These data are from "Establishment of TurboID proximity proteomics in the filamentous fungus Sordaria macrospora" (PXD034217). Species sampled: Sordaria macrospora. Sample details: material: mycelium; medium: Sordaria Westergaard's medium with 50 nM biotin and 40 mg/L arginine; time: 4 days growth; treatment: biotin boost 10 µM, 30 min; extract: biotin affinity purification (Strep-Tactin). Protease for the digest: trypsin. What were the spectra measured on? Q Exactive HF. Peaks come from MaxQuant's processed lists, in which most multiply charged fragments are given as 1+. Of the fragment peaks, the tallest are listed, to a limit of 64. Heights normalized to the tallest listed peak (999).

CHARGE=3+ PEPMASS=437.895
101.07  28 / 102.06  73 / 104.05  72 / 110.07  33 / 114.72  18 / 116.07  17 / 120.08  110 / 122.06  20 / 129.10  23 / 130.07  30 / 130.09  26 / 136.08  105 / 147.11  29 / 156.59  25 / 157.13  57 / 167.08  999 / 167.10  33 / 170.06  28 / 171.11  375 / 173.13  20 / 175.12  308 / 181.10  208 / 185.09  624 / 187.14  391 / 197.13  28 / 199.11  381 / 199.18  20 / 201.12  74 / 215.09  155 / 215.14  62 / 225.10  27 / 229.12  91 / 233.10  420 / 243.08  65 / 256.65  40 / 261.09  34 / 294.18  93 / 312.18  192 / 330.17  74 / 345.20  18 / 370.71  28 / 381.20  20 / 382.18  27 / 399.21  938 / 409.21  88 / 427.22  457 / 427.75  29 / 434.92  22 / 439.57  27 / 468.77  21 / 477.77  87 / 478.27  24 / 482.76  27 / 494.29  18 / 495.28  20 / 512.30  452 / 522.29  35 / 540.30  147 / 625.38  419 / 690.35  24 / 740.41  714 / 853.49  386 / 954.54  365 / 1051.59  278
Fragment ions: 175.12 is y1 +R, 312.18 is y2 +H, 156.59 is y2(2+), 399.21 is y3 +S, 512.30 is y4 +L, 256.65 is y4(2+), 625.38 is y5 +L, 740.41 is y6 +D, 370.71 is y6(2+), 853.49 is y7 +I, 954.54 is y8 +T, 477.77 is y8(2+), 1051.59 is y9 +P, 261.09 is b2 +EM, 381.20 is y3-18, 382.18 is y3-17, 468.77 is y8-18(2+), 243.08 is b2-18, 102.06 is a1, 233.10 is a2, 171.11 is PT-28 internal, 173.13 is LS-28 internal, 181.10 is PT-18 internal, 187.14 is TI-28 internal, 197.13 is TI-18 internal, 199.11 is PT internal, 201.12 is LS internal, 215.14 is TI internal, 225.10 is SH internal, 229.12 is ID internal, 330.17 is TID internal, 427.22 is PTID internal, 540.30 is PTIDL internal, 104.05 is imm M, 110.07 is imm H
Top candidate: EMPTIDLLSHR, 99%
Molecular formula: C56H94N16O18S
Cleavages seen: 9 of 10
Neutral mass: 1310.663 Da
Cleavage: one end was not made by the enzyme
Residues the ladder does not order: E1-M2